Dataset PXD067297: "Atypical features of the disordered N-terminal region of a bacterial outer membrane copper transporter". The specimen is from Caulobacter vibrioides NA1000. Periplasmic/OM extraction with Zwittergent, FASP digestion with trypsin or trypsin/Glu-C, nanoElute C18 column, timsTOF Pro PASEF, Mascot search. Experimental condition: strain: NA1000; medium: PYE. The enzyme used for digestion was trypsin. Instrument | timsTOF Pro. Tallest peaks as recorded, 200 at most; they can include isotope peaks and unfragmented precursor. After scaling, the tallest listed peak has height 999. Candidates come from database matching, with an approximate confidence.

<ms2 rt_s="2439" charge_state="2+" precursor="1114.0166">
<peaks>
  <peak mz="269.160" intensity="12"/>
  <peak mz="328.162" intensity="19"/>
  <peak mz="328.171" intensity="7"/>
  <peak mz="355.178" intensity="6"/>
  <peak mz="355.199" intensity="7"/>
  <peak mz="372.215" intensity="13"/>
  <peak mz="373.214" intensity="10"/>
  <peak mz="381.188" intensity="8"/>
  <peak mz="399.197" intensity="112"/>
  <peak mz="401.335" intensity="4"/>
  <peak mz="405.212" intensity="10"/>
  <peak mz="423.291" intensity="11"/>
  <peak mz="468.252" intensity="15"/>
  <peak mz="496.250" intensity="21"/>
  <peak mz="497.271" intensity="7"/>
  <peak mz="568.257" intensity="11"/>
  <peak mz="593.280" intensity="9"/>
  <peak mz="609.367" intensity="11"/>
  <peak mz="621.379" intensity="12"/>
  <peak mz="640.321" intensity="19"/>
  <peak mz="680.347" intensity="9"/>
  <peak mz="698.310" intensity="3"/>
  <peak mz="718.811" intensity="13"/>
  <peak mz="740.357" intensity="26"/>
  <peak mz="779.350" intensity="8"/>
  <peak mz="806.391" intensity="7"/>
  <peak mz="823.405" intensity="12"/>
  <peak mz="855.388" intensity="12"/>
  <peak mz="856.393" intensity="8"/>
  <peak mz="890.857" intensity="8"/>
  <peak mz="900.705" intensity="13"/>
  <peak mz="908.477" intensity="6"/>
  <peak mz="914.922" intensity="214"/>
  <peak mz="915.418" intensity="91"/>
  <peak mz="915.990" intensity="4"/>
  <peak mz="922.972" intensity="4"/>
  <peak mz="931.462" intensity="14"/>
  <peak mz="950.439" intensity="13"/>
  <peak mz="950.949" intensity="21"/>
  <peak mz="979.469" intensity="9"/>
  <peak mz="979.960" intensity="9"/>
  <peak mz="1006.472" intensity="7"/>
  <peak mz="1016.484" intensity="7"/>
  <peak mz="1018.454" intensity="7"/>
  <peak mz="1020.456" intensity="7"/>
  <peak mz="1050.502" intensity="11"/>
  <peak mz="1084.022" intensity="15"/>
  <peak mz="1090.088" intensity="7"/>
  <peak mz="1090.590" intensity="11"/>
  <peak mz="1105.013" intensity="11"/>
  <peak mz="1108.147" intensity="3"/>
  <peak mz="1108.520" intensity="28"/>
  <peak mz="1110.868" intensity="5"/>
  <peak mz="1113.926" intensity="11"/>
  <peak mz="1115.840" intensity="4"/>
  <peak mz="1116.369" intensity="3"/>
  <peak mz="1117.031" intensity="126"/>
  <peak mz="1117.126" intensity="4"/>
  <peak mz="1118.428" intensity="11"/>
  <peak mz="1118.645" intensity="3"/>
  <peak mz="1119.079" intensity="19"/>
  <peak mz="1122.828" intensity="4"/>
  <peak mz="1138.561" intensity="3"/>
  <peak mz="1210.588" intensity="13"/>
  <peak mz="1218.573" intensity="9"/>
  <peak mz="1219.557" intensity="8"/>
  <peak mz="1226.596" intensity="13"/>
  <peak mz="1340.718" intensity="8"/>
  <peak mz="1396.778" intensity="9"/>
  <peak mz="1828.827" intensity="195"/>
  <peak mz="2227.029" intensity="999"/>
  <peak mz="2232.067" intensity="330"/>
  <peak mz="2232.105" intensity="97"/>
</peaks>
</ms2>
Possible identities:
#1 AGAAGAPPTEWSLYDTAYTER (strong, 90%)
Molecular formula: C99H143N25O34
Calculated monoisotopic mass: 2226.0229 Da
Source protein: Xaa-pro dipeptidyl-peptidase (CCNA_02237, A0A0H3CBJ5)
Protein's organism: Caulobacter vibrioides
Measured neutral mass: 2226.019 Da
Assigned peaks:
  328.16 b5
  381.19 b6-18
  399.20 b6
  405.21 y3
  496.25 b7
  698.31 internal-PPTEWS
  740.36 y6
  823.41 b10
  855.39 y7
  856.39 y7 iso1
  914.92 y15^2+
  915.42 y15^2+ iso1
  950.44 y16^2+
  950.95 y16^2+ iso1
  1018.45 y8
  1105.01 parent-18^2+
  1218.57 y10
  1828.83 y15
  2227.03 parent